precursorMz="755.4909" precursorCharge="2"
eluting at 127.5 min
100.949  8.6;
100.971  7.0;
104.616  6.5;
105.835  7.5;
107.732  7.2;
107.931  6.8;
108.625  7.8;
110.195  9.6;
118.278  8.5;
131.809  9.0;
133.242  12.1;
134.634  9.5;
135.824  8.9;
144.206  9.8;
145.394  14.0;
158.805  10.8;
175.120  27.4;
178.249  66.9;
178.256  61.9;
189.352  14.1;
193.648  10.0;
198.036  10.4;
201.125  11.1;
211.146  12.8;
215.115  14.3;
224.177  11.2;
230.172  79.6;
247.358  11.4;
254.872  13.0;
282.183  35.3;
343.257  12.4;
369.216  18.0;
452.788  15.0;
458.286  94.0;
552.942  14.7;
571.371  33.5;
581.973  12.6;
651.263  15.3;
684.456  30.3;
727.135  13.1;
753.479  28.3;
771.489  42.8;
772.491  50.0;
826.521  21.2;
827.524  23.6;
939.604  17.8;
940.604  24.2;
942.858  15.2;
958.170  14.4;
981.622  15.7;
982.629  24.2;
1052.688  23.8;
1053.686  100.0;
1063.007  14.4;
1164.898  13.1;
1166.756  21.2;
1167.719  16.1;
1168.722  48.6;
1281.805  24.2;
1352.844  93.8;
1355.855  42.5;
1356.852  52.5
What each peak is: 458.286 b2, 230.172 intact tag, 771.489 b5, 282.183 internal PLA, 571.371 b3, 684.456 b4, 753.479 b5-H2O, 175.120 y1, 1052.688 y10, 826.521 y8, 369.216 internal SPLA, 939.604 y9, 1167.719 y11, 981.622 b7, 215.115 y2-NH3, 343.257 b1
Peptide call: (tmt)-LDLLSPLAILGR - very strong
Modifications: a TMT 6/10/11-plex tag on the N-terminus | Theoretical neutral mass: 1508.9493 Da | Error: +11.9 ppm | Share of listed intensity explained: 34% | Backbone bonds with an ion: 7 of 11 | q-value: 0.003 | Precursor neutral mass: 1508.967 Da | Stretches of unproven order: P6-L7, A8-G11

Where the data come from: Sampled organism(s): Desulfitobacterium hafniense DCB-2. Sample conditions: strain: DCB-2; material: cells; extract: OFF-Gel peptide fraction; fraction: 07. Protease for the digest: trypsin. Recorded with HCD fragmentation (instrument: Orbitrap Fusion Lumos).